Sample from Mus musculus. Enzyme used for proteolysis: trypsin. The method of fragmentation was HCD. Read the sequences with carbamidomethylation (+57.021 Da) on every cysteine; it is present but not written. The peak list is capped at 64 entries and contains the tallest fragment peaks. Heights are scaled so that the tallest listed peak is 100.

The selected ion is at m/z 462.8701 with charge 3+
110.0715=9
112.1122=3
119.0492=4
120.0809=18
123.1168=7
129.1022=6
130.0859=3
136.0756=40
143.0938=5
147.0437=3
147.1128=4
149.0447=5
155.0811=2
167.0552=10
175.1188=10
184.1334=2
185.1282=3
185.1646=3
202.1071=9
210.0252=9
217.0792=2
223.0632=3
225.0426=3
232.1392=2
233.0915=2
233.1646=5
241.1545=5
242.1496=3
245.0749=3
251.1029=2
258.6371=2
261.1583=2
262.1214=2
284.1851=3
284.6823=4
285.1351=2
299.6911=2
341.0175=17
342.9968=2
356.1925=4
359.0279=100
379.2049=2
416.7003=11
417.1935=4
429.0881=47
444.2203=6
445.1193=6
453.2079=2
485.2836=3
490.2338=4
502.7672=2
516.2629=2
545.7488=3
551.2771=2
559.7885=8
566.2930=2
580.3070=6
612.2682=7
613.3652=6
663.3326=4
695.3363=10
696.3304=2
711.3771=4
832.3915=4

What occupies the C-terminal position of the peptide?
Arginine, R.

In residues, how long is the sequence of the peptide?
The peptide is 10 residues long.

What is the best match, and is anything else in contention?
YDEFHDYLER
Match confidence: 0.99

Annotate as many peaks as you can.
ion	m/z
imm. H	110.07
imm. F	120.08
imm. Y	136.08
y_1	175.12
a_2	251.10
y_6++	416.70
y_7++	490.23
y_8-H2O++	545.75
y_4	580.31
y_9++	612.27
y_5	695.34
y_6	832.39

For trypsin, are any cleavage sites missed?
Zero missed sites.

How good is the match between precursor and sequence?
Expected m/z 462.8702; deviation -0.2 ppm.

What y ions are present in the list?
y1, y4, y5, y6, y7 and y9.